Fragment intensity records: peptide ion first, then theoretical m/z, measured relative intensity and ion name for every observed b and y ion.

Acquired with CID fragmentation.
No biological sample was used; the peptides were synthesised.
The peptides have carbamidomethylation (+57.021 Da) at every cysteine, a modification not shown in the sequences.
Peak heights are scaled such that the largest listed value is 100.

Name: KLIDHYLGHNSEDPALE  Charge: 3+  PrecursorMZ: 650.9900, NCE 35
235.652	1	b4^2+
261.145	7	y2
304.182	1	b5^2+
332.182	1	y3
355.270	1	b3
429.234	7	y4
442.255	1	b7^2+
470.297	1	b4
506.223	1	y9^2+
534.733	1	y10^2+
539.296	1	b9^2+
544.261	1	y5
591.275	1	y11^2+
596.317	1	b10^2+
607.356	1	b5
639.833	1	b11^2+
672.807	1	y12^2+
673.304	1	y6
760.336	1	y7
761.868	20	b13^2+
770.420	1	b6
810.394	1	b14^2+
845.913	100	b15^2+
855.392	1	y15^2+
874.379	1	y8
883.504	1	b7
902.455	99	b16^2+
911.934	1	y16^2+
940.525	1	b8
1011.438	1	y9
1068.459	1	y10
1181.543	1	y11
1522.729	1	b13

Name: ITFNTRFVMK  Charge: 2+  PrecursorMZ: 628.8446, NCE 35
215.139	9	b2
278.153	27	y2
340.699	1	y5^2+
362.207	1	b3
367.203	1	b6^2+
377.222	4	y3
391.223	2	y6^2+
440.737	3	b7^2+
448.245	4	y7^2+
476.250	11	b4
490.272	7	b8^2+
521.779	100	y8^2+
524.290	31	y4
555.792	8	b9^2+
572.303	100	y9^2+
577.298	7	b5
680.391	10	y5
733.399	17	b6
781.439	17	y6
880.468	16	b7
895.482	28	y7
979.536	94	b8
1042.550	47	y8
1110.576	81	b9
1143.598	7	y9

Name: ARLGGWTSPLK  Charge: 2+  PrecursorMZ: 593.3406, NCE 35
228.140	5	b5^2+
228.146	5	b2
260.197	6	y2
321.180	1	b6^2+
341.230	2	b3
357.250	53	y3
366.208	1	y6^2+
371.703	1	b7^2+
398.251	3	b4
415.219	3	b8^2+
423.229	1	y8^2+
444.282	17	y4
455.272	18	b5
463.746	6	b9^2+
479.771	1	y9^2+
520.288	4	b10^2+
545.329	9	y5
557.822	3	y10^2+
641.352	16	b6
731.409	3	y6
742.399	19	b7
788.430	4	y7
829.432	100	b8
845.452	12	y8
926.484	2	b9
958.536	23	y9
1039.568	82	b10

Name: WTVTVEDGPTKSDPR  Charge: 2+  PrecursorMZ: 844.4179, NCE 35
272.172	29	y2
387.199	1	y3
387.203	1	b3
429.227	1	y8^2+
474.231	2	y4
488.250	1	b4
551.262	3	y10^2+
587.319	1	b5
600.796	1	y11^2+
602.326	2	y5
651.320	1	y12^2+
651.322	1	b12^2+
700.854	2	y13^2+
703.373	1	y6
708.836	1	b13^2+
716.361	2	b6
751.378	2	y14^2+
757.362	1	b14^2+
800.426	6	y7
831.388	9	b7
857.448	19	y8
888.410	1	b8
972.474	4	y9
985.463	1	b9
1101.517	3	y10
1200.585	2	y11
1214.605	1	b11
1301.633	2	y12
1301.637	2	b12
1400.702	1	y13
1416.664	100	b13
1513.717	1	b14

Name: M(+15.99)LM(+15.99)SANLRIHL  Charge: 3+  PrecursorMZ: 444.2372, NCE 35
132.102	2	y1
191.626	1	y3^2+
261.127	15	b2
269.161	4	y2
326.219	3	y5^2+
382.245	3	y3
383.240	9	y6^2+
408.162	30	b3
418.759	10	y7^2+
462.275	35	y8^2+
475.233	2	b8^2+
495.194	2	b4
531.775	5	b9^2+
535.792	100	y9^2+
538.346	3	y4
566.231	1	b5
592.334	33	y10^2+
600.305	30	b10^2+
651.430	2	y5
680.274	1	b6
765.473	2	y6
793.358	1	b7
836.510	1	y7
923.542	1	y8
949.459	1	b8
1062.543	1	b9

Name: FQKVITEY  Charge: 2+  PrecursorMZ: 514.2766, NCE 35
182.081	37	y1
252.152	1	b4^2+
276.134	50	b2
311.124	9	y2
359.218	2	b6^2+
404.229	11	b3
412.171	39	y3
423.740	58	b7^2+
440.742	5	y7^2+
503.298	15	b4
525.255	5	y4
616.382	68	b5
624.324	17	y5
717.429	32	b6
752.419	100	y6
846.472	95	b7
880.477	7	y7

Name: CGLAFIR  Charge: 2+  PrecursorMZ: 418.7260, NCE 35
175.119	8	y1
218.059	18	b2
253.658	1	y4^2+
288.203	18	y2
310.200	2	y5^2+
331.143	70	b3
338.711	1	y6^2+
402.181	16	b4
435.271	46	y3
506.309	100	y4
549.249	5	b5
619.393	30	y5
662.333	5	b6
676.414	9	y6

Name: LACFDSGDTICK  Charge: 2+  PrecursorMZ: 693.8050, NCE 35
307.143	20	y2
345.159	15	b3
347.165	1	y6^2+
420.228	7	y3
448.195	1	y8^2+
492.228	4	b4
521.275	13	y4
601.744	100	y10^2+
607.254	15	b5
636.302	10	y5
637.263	11	y11^2+
751.308	1	b7
780.356	30	y7
866.335	8	b8
895.383	35	y8
967.383	6	b9
1042.451	39	y9
1080.467	19	b10
1202.482	14	y10
1240.497	8	b11
1273.519	2	y11

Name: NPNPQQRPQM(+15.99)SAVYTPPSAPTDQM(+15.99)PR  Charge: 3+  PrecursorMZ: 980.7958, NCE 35
326.146	1	b3
331.650	1	y5^2+
382.174	1	y6^2+
418.212	1	b7^2+
419.207	1	y3
423.199	1	b4
430.700	1	y7^2+
466.219	1	y8^2+
509.735	1	y9^2+
547.266	6	y4
551.257	1	b5
558.261	1	y10^2+
606.788	80	y11^2+
647.802	1	b11^2+
657.311	9	y12^2+
662.293	1	y5
679.316	2	b6
683.320	6	b12^2+
732.854	18	b13^2+
738.843	1	y13^2+
763.340	1	y6
788.377	2	y14^2+
814.386	21	b14^2+
823.896	1	y15^2+
835.417	4	b7
860.393	17	y7
864.910	100	b15^2+
867.412	6	y16^2+
913.436	8	b16^2+
931.430	5	y8
932.470	4	b8
940.930	1	y17^2+
1005.479	3	b18^2+
1018.462	2	y9
1040.997	12	b19^2+
1053.485	1	y19^2+
1060.528	1	b9
1115.515	11	y10
1195.565	1	y21^2+
1207.564	1	b10
1212.568	71	y11
1259.594	1	y22^2+
1294.596	1	b11
1308.121	1	y23^2+
1313.615	10	y12
1365.633	2	b12
1413.669	1	y25^2+
1464.701	2	b13
1476.679	5	y13
1575.747	2	y14
1627.765	3	b14
1646.784	1	y15
1728.812	16	b15
1733.816	1	y16

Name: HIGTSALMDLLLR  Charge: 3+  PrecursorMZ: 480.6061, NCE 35
175.119	14	y1
201.147	10	y3^2+
205.113	2	b4^2+
251.150	5	b2
284.148	4	b6^2+
288.203	69	y2
308.172	5	b3
315.203	13	y5^2+
340.690	44	b7^2+
380.723	30	y6^2+
401.287	67	y3
406.210	54	b8^2+
409.219	30	b4
437.265	65	y7^2+
496.251	3	b5
514.371	20	y4
516.299	10	y9^2+
520.266	63	b10^2+
567.289	41	b6
576.808	100	b11^2+
595.334	6	y11^2+
629.398	87	y5
633.350	43	b12^2+
680.373	64	b7
760.439	36	y6
811.413	6	b8
926.440	6	b9
1039.524	4	b10